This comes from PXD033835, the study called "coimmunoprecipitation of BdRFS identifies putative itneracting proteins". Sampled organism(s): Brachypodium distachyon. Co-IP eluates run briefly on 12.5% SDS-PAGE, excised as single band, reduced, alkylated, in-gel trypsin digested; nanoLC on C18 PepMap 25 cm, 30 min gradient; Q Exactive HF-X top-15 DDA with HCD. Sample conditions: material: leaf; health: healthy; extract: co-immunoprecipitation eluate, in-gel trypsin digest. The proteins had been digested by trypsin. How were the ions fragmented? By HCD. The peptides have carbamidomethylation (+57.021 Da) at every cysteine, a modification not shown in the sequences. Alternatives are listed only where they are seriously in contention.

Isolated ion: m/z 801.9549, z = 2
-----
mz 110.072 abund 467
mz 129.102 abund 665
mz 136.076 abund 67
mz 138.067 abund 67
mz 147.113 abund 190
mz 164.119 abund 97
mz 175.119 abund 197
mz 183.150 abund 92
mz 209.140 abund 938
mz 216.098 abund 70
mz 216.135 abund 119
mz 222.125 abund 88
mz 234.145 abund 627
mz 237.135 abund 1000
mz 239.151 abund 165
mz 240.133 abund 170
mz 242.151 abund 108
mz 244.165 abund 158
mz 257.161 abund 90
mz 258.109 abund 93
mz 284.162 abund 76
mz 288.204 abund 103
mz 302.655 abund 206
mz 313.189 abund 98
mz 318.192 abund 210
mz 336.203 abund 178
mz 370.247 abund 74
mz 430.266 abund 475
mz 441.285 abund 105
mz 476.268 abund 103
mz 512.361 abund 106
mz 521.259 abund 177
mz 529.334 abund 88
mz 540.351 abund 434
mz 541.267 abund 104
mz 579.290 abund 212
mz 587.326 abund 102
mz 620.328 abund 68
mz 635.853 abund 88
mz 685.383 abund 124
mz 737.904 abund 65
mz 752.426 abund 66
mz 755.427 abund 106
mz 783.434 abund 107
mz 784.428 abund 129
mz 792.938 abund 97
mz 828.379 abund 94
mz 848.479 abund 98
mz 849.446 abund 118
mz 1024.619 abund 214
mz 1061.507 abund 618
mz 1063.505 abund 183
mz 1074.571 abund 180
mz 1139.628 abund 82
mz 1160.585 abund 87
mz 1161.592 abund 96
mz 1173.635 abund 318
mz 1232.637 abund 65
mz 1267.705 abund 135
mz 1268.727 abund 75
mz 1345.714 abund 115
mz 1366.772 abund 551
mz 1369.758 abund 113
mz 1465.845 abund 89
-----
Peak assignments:
b2: 237.135
a2: 209.140
y1-H2O: 129.102
y2: 234.145
y12: 1366.772
y4: 430.266
imm. H: 110.072
b10: 1173.635
y9: 1024.619
b5: 579.290
b3-H2O: 318.192
y1: 147.113
b9: 1074.571
b3: 336.203
y11: 1267.705
b12++: 685.383
y2-H2O: 216.135
b12: 1369.758
y7: 755.427
b10++: 587.326
b7: 848.479
p-H2O++: 792.938
y13: 1465.845
b11++: 635.853
y5: 529.334
PVS internal: 284.162
Proposed peptide: HVVQDLRPEVPVSK
Confidence in the match: very strong, 99%
Modifications: none; Formula: C71H119N21O21; Intensity explained: 60%; Backbone bonds with an ion: 10 of 13; Organism: Brachypodium distachyon; Neutral mass: 1601.895 Da; Order not shown by the fragments: Q4-D5, L6-R7, P8-E9